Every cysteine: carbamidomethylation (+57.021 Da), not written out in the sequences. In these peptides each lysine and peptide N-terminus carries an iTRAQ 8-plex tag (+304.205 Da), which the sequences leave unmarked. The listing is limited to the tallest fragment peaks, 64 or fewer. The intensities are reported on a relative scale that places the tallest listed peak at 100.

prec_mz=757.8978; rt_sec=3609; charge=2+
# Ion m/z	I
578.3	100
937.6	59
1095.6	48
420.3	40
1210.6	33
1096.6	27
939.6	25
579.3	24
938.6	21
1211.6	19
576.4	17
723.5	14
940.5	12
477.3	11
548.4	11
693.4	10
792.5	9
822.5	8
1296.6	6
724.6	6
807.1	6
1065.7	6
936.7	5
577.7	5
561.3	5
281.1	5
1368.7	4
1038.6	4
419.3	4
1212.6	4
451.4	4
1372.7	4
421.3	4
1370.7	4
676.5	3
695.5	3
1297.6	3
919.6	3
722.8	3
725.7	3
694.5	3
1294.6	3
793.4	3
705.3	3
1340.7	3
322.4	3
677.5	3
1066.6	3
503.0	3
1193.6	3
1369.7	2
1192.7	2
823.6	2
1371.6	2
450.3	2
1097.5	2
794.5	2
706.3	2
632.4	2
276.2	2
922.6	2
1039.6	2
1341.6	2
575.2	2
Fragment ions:
420.3,b1
421.3,b1 13C
450.3,y3
477.3,b2
548.4,a3
561.3,y5-NH3
576.4,b3
578.3,y5
579.3,y5 13C
693.4,y6
694.5,y6 13C
695.5,a4
723.5,b4
724.6,b4 13C
792.5,y7
793.4,y7 13C
822.5,b5
823.6,b5 13C
919.6,b6-H2O
922.6,y8-NH3
937.6,b6
938.6,b6 13C
939.6,y8
940.5,y8 13C
1038.6,y9
1039.6,y9 13C
1065.7,b8
1066.6,b8 13C
1095.6,y10
1096.6,y10 13C
1340.7,b10
1341.6,b10 13C
Ranking:
#1 N[Deamidated]GVFVDGAFQR [confident]
Mods: deamidation on N1 | Calculated mass: 1513.7832 Da | Precursor error: -1.4 ppm | Bond coverage: 8 of 10 | Measured neutral mass: 1513.781 Da | Order taken from the database: G7-A8, F9-Q10

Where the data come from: The origin of the sample is Rattus rattus. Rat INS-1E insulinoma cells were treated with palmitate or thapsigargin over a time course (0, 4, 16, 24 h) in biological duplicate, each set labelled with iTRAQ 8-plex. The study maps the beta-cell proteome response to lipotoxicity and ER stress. Proteins were proteolysed with trypsin. The mass spectrometer used was LTQ Orbitrap Velos, with CID as the fragmentation method. Expect fragment mass errors of up to 0.5 m/z.